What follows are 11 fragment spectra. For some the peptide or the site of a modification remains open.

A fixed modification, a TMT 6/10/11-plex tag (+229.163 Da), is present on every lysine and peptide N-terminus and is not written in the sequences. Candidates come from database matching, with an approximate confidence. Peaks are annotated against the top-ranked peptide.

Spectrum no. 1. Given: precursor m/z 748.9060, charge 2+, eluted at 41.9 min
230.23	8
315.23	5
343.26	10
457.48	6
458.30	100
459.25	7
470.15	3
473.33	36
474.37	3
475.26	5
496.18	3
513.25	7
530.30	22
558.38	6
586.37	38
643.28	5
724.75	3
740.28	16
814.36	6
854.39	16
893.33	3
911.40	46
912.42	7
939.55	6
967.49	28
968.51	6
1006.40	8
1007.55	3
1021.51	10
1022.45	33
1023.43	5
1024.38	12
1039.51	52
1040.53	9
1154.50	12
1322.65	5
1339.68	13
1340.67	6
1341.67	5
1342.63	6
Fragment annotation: 315.23: a1 | 343.26: b1 | 458.30: b2 | 459.25: b2 isotope | 513.25: y5-NH3 | 530.30: y5 | 558.38: a3 | 586.37: b3 | 643.28: y6 | 814.36: y8 | 854.39: b6 | 893.33: y9-H2O | 911.40: y9 | 912.42: y9 isotope | 939.55: a7 | 967.49: b7 | 968.51: b7 isotope | 1021.51: y10-H2O | 1022.45: y10-NH3 | 1023.43: y10-NH3 isotope | 1039.51: y10 | 1040.53: y10 isotope | 1154.50: y11 | 1322.65: b11
Candidate peptides:
1) LDQPGNLPGSNR (98%)
Chemical formula: C60[13C]4H106N19[15N]O21 | Backbone bonds with an ion: 7 of 11

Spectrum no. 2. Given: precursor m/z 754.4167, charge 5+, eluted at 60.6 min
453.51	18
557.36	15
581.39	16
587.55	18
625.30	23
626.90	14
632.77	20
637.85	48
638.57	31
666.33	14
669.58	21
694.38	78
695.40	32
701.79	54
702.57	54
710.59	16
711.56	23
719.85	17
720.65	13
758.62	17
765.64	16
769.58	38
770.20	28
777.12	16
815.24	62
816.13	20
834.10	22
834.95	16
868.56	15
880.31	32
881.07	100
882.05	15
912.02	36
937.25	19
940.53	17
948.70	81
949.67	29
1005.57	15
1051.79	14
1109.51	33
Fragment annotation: 453.51: b6++ | 557.36: b3 | 625.30: y15+++ | 669.58: b10++ | 694.38: b4 | 695.40: b4 isotope | 701.79: y17+++ or y11++ | 719.85: b11++ | 758.62: y12++ or y7 | 815.24: y13++ | 834.10: b13++ | 937.25: y15++ | 948.70: b15++ | 1051.79: y17++ | 1109.51: y18++
Candidate peptides:
1) IITHPNFNGNTLDNDIMLIKLSSPATLNSR (90%)
Chemical formula: C160[13C]8H277N43[15N]2O50S | Backbone bonds with an ion: 9 of 29

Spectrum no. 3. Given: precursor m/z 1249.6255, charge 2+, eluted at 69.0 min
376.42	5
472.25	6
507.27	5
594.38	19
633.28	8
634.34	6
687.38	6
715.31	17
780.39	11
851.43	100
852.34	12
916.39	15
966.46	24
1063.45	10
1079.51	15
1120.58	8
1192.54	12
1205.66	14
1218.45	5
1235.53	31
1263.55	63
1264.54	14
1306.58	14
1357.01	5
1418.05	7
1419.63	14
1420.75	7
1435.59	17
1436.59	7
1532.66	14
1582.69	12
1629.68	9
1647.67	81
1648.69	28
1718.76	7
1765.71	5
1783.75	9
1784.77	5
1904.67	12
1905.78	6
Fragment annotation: 472.25: b2 | 507.27: y2 | 594.38: y3 | 687.38: a5 | 715.31: b5 | 780.39: y5 | 851.43: y6 | 852.34: y6 isotope | 916.39: b7 | 966.46: y7 | 1063.45: b8 | 1079.51: y8 | 1120.58: b9 | 1192.54: y9 | 1218.45: b10-NH3 | 1235.53: b10 | 1263.55: y10 | 1264.54: y10 isotope | 1306.58: b11 | 1419.63: b12 | 1420.75: b12 isotope | 1435.59: y12 | 1436.59: y12 isotope | 1532.66: b13 | 1582.69: y13 | 1629.68: b14-H2O | 1647.67: b14 | 1648.69: b14 isotope | 1718.76: b15 | 1765.71: y15-H2O | 1783.75: y15 | 1784.77: y15 isotope
Candidate peptides:
1) ELGGESNFGDALLDAGESMK (99%)
Chemical formula: C101[13C]8H174N24[15N]2O38S | Backbone bonds with an ion: 13 of 19

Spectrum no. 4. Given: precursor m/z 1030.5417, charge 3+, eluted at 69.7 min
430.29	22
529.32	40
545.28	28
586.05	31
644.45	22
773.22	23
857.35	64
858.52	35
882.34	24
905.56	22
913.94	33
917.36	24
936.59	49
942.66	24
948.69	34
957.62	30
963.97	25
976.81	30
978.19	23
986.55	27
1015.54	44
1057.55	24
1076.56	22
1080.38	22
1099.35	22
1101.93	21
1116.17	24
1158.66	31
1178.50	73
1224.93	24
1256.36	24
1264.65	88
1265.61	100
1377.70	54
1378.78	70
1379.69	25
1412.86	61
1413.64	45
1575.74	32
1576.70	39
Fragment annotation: 545.28: y4 | 586.05: b9++ or b3 | 644.45: y5 | 773.22: y6 | 857.35: b13++ | 913.94: b14++ | 986.55: b7 | 1057.55: b8 | 1264.65: y10 | 1265.61: b10-H2O | 1377.70: y11 | 1412.86: b11 | 1575.74: b12 | 1576.70: b12 isotope
Candidate peptides:
1) ENISNAQALLEYHLSYLQEVEQLR (90%)
Chemical formula: C134[13C]4H218N35[15N]O44 | Backbone bonds with an ion: 9 of 23

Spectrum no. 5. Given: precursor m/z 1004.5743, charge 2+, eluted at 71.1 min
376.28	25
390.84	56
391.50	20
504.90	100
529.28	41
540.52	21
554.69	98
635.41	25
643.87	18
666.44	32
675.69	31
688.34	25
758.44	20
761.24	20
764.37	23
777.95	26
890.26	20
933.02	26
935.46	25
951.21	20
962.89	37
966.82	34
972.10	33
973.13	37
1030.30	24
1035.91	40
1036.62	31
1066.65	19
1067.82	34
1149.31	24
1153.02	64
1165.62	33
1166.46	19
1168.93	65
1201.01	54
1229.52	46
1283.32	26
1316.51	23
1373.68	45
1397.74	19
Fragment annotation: 376.28: y1 | 635.41: b3 | 688.34: y4 | 764.37: b4 | 1373.68: y10
Candidate peptides:
1) YIEELESQVAQLK (90%)
Chemical formula: C85[13C]8H152N18[15N]2O28 | Backbone bonds with an ion: 4 of 12

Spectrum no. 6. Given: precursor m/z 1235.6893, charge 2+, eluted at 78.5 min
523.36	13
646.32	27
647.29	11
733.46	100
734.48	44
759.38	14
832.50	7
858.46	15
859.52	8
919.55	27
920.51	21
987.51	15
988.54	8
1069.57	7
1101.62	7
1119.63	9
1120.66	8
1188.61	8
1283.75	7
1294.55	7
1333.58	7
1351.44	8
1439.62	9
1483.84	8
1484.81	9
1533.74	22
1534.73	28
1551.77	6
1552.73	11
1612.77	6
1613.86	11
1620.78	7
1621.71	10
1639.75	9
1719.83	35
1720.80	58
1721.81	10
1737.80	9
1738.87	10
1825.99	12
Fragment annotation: 523.36: y2 | 646.32: b4 | 647.29: b4 isotope | 733.46: y4 | 734.48: y4 isotope | 759.38: b5 | 832.50: y5 | 858.46: b6 | 859.52: b6 isotope | 919.55: y6 | 987.51: b7 | 988.54: b7 isotope | 1119.63: y8 | 1188.61: b9 | 1333.58: b10-H2O | 1483.84: y11 | 1533.74: b12-H2O | 1534.73: b12-NH3 | 1551.77: b12 | 1612.77: y12 | 1620.78: b13-H2O | 1621.71: b13-NH3 | 1719.83: b14-H2O | 1720.80: b14-NH3 | 1721.81: b14-NH3 isotope | 1737.80: b14 | 1738.87: b14 isotope
Candidate peptides:
1) MVADLVENSYSISVPIFK (99%)
Chemical formula: C108[13C]8H186N22[15N]2O32S | Backbone bonds with an ion: 10 of 17

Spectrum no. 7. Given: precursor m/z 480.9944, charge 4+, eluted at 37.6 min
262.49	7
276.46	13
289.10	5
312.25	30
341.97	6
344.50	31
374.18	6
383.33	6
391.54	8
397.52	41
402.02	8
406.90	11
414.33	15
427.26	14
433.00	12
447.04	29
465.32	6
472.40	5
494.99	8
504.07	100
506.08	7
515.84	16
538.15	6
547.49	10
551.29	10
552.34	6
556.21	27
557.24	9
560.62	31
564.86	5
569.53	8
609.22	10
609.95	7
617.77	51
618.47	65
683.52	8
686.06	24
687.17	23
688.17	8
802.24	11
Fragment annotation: 276.46: b3++ | 312.25: y2 | 397.52: b6++ | 414.33: b2 | 427.26: y3 | 447.04: b7++ | 504.07: b8++ | 538.15: y4-H2O | 551.29: b3 | 556.21: y4 | 557.24: y4 isotope | 560.62: b9++ | 564.86: y9++ | 617.77: b10++ | 683.52: b11++ | 686.06: y12++ | 802.24: y6
Candidate peptides:
1) LAHGGQVNLDMEDHR (99%)
Chemical formula: C77[13C]4H130N25[15N]O26S | Backbone bonds with an ion: 10 of 14

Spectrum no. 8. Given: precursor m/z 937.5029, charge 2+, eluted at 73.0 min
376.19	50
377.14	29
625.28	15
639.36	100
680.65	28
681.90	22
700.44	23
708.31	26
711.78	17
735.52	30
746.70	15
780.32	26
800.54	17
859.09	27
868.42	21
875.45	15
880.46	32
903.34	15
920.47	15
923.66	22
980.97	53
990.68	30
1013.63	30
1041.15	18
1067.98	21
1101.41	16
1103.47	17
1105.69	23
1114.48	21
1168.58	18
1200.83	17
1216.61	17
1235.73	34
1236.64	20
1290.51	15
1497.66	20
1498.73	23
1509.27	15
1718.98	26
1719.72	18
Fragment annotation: 376.19: y1 | 639.36: b3 | 735.52: y4 | 880.46: b5 | 1105.69: y7-NH3 | 1235.73: y8 | 1236.64: y8 isotope | 1497.66: y10 | 1498.73: b10
Candidate peptides:
1) FFDLQMQMLDK (95%)
Chemical formula: C80[13C]8H138N16[15N]2O22S2 | Backbone bonds with an ion: 5 of 10

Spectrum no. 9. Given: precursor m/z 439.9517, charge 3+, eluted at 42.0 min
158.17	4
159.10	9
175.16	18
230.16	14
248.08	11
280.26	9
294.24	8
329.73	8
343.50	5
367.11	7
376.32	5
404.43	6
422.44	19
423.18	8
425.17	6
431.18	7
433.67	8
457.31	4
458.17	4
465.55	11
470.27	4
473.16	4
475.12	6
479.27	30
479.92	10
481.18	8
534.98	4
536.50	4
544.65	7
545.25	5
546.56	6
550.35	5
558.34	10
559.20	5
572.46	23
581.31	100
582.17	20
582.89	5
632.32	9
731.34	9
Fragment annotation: 159.10: imm W | 175.16: y1 | 294.24: b1++ | 457.31: y3-NH3 | 479.27: b5++ | 558.34: y4-NH3 | 559.20: y4-NH3 isotope | 572.46: b6++ | 632.32: y5 | 731.34: y6
Candidate peptides:
1) KVGTLWR (98%)
Chemical formula: C56[13C]8H106N14[15N]2O13 | Backbone bonds with an ion: 4 of 6

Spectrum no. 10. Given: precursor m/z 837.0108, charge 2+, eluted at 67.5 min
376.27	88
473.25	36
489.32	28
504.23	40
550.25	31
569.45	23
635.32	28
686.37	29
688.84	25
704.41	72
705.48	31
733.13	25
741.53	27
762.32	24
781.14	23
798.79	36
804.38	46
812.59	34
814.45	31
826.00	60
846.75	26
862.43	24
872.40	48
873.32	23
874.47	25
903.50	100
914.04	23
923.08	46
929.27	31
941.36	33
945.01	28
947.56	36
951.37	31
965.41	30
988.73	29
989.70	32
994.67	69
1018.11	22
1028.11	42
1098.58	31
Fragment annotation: 376.27: y1 | 489.32: y2 | 569.45: b3 | 862.43: y5
Candidate peptides:
1) LLLLEEEDLK (90%)
Chemical formula: C71[13C]8H135N13[15N]2O23 | Backbone bonds with an ion: 4 of 9

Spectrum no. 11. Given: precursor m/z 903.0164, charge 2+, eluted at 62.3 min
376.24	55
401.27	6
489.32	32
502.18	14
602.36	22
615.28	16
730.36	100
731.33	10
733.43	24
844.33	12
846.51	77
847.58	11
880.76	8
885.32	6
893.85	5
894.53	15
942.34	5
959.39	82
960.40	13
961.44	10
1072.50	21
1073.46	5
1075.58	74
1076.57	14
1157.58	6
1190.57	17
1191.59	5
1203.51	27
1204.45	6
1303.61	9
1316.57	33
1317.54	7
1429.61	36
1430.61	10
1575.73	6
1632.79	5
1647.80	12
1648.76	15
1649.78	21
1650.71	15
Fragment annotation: 376.24: y1 | 733.43: b4 | 846.51: y5 | 847.58: y5 isotope | 893.85: precursor-H2O++ | 959.39: y6 or b6 | 1072.50: y7 | 1073.46: y7 isotope | 1429.61: b10 | 1430.61: b10 isotope
Candidate peptides:
1) M[Oxidation]IENLLDLNQK (65%)

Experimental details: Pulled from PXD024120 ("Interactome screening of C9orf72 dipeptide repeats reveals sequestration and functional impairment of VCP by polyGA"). Derived from Homo sapiens. The study maps the proximity interactomes of the five C9orf72 dipeptide repeat proteins (polyGA, polyGR, polyPR, polyPA, polyGP; 125 repeats) fused to BioID2 and overexpressed in HEK293T cells, compared with BioID2 alone. Biotinylated proteins were pulled down with streptavidin and quantified in triplicate by TMT multiplexing, and the polyGA–VCP interaction was followed up. Biotin labelling of BioID2-DPR expressing HEK293T cells, streptavidin bead pull-down, on-bead trypsin digestion, C18 desalting, TMT labelling; 50 cm EASY-spray column, Orbitrap Fusion Lumos, MultiNotch MS3. Conditions of this sample: strain: HEK293T; material: cells; extract: streptavidin pull-down of biotinylated proteins; mixed conditions: BioID2 alone, BioID2-polyGP, -polyGA, -polyPA, -polyGR, -polyPR, pools. Digest: trypsin. Peptides were fragmented with CID and the spectra were recorded on Orbitrap Fusion Lumos. Low-resolution MS/MS; allow 0.5 m/z on fragment masses.